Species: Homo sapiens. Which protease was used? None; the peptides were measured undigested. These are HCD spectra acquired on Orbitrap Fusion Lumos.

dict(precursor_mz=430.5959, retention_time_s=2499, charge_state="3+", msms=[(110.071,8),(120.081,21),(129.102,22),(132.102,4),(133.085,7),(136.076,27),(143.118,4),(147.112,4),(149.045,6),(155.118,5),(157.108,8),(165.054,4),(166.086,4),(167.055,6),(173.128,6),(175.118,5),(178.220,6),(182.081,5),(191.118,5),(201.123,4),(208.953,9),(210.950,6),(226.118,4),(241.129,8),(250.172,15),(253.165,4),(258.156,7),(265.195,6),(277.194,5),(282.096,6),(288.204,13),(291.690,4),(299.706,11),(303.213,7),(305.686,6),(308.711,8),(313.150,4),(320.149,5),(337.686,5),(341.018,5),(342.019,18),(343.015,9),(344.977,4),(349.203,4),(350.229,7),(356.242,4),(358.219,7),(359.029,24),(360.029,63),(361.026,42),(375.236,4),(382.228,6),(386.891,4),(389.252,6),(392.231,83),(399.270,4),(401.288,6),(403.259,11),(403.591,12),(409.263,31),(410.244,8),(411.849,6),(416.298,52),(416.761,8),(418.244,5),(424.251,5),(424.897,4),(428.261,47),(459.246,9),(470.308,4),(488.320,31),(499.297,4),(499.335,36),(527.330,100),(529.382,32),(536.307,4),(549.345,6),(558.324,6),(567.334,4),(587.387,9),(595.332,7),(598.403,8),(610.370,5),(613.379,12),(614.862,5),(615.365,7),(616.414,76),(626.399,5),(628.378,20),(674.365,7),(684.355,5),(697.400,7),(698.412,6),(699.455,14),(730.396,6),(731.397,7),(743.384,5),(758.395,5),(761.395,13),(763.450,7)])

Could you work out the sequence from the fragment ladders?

Given a precursor m/z of 430.5959 and a charge of 3+, the neutral mass equals 1288.766 Da.

y series (read from the C-terminus; start 19.018, water plus a proton):
y1 147.112: +128.094 = K
y2 303.213: +156.101 = R
y3 416.298: +113.085 = L/I
y4 529.382: +113.084 = L/I
y5 616.414: +87.032 = S
y6 763.450: +147.036 = M(+15.99)
How far from the last y ion to MH+? 526.32 = an unassigned stretch

b ladder as read from the N-terminus, with a proton (1.007) as the base:
b2 258.156: +257.149 = a gap that could be E + K, or R + T
b4 428.261: +170.105 = a gap that could be A + V, or G + L/I
b5 527.330: +99.069 = V
b6 674.365: +147.035 = M(+15.99)
b7 761.395: +87.030 = S

That gives (257.149 Da)(170.105 Da)VM[Oxidation]SLLRK; these steps do not settle the rest. L = Leu or Ile.

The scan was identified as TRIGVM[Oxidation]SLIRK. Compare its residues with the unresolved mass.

- TR: calculated 257.149, observed 257.149
- IG: calculated 170.106, observed 170.105
Calculated mass 1288.765 Da; observed 1288.766 Da.

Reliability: confident, 99%
Peak identities: 527.330 [b5], 616.414 [y5], 416.298 [y3], 428.261 [b4], 499.335 [a5], 529.382 [y4], 409.263 [p-CH4SO+++], 129.102 [y1-H2O], 699.455 [y6-CH4SO], 761.395 [b7], 299.706 [y5-H2O++], 308.711 [y5++], 598.403 [y5-H2O], 241.129 [b2-NH3], 763.450 [y6], 350.229 [y6-CH4SO++], 303.213 [y2], 258.156 [b2], 674.365 [b6], 697.400 [b7-CH4SO], 265.195 [y4++], 382.228 [y6++], 337.686 [b6++], 743.384 [b7-H2O], 610.370 [b6-CH4SO], 147.112 [y1], 399.270 [y3-NH3], 470.308 [int. SLIR]